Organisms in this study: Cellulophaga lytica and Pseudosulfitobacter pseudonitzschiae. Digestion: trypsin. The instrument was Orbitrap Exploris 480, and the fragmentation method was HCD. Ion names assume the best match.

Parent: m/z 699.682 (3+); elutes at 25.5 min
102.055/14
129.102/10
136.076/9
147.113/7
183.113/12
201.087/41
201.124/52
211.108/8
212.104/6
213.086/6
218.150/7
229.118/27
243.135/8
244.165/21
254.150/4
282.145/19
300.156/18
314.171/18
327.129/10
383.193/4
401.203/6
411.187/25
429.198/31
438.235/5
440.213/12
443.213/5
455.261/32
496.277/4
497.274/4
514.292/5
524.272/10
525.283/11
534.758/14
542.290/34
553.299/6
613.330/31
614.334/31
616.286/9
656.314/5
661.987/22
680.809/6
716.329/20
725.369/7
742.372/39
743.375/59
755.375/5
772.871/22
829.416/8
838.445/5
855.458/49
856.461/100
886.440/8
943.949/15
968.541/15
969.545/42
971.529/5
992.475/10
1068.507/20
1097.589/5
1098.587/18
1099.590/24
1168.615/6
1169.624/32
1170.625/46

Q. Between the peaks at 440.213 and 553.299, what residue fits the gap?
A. With a residue mass of 113.084, leucine or isoleucine (L/I) matches the gap of 113.086.

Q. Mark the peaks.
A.
- immonium E, 102.055
- y1-H2O, 129.102
- immonium Y, 136.076
- y1, 147.113
- y2-NH3, 201.124
- y2, 218.150
- b4, 440.213
- y9++, 534.758
- b5, 553.299
- y10++, 616.286
- y17+++, 661.987
- y11++, 680.809
- y12++, 716.329
- y6, 755.375
- y13++, 772.871
- y14++, 829.416
- y15++, 886.440
- y16++, 943.949
- y17++, 992.475
- y9, 1068.507

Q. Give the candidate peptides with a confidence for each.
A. LPDNLLAEYPSEHRDEAK (prob. 99%)